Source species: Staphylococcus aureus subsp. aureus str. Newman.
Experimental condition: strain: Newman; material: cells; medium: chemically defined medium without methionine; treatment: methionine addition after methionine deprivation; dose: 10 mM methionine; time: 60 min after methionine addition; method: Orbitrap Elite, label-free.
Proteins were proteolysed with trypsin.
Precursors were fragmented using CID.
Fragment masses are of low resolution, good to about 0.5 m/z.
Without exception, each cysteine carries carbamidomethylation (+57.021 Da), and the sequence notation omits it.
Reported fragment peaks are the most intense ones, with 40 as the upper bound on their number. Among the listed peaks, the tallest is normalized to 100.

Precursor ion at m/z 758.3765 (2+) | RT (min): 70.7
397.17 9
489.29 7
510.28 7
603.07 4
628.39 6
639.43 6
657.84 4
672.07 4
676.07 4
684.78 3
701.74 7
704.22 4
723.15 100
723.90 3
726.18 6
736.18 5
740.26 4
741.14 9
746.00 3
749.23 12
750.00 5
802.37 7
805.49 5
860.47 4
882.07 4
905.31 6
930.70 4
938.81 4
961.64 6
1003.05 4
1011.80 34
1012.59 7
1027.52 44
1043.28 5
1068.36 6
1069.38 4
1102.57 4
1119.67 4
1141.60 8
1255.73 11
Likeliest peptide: LFNNPQYEIYSK (high, 99%)
Theoretical neutral mass: 1514.7405 Da
Error: -1.4 ppm
Share of listed intensity explained: 34%
Backbone bonds with an ion: 7 of 11
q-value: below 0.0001
Protein: Choloylglycine hydrolase:Peptidase C45, acyl-coenzyme A:6-aminopenicillanic acid acyl-transferase (NWMN_1862, A0A0H3K9G0)
Residues: 272-283
Neutral mass: 1514.738 Da
What each peak is: 397.17 [y3 +YSK] | 510.28 [y4 +I] | 639.43 [y5 +E] | 802.37 [y6 +Y] | 1027.52 [y8 +PQ] | 1141.60 [y9 +N] | 1255.73 [y10 +N] | 628.39 [y10^2+] | 489.29 [b4] | 1119.67 [b9] | 860.47 [b7-17] | 1102.57 [b9-17] | 749.23 [precursor-18^2+]